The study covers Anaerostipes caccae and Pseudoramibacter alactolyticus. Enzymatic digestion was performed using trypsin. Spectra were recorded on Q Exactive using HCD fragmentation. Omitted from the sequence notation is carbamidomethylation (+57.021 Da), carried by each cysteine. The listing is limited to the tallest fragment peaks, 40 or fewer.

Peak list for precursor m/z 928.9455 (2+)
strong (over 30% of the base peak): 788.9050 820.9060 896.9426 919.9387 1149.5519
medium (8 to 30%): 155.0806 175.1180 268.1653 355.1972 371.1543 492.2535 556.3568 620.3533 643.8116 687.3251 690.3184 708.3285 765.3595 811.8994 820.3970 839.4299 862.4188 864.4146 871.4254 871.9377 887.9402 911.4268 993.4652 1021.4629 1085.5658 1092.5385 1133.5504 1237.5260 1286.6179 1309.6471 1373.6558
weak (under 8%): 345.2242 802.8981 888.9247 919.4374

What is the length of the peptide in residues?
It has 17 residues.

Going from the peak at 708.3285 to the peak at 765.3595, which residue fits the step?
They sit 57.0310 apart, and that matches glycine (G) (residue mass 57.0215).

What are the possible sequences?
  DTPGLSHGVEEDKM(+15.99)GIR, 99%

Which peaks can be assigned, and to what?
y15++ = 820.9060, precursor-CH4SO++ = 896.9426, y10 = 1149.5519, y15-CH4SO++ = 788.9050, precursor-H2O++ = 919.9387, y5 = 620.3533, y16++ = 871.4254, y11 = 1286.6179, y12 = 1373.6558, b10 = 993.4652, y12++ = 687.3251, y15-H2O++ = 811.8994, y12-CH4SO = 1309.6471, b9 = 864.4146, y1 = 175.1180, internal PG = 155.0806, b12 = 1237.5260, b4 = 371.1543, y11++ = 643.8116, internal PGLS = 355.1972, y5-CH4SO = 556.3568, y4 = 492.2535, y16-H2O++ = 862.4188, y16-CH4SO++ = 839.4299, b8 = 765.3595, internal PGL = 268.1653, b7 = 708.3285, b7-H2O = 690.3184, y9 = 1092.5385, y3 = 345.2242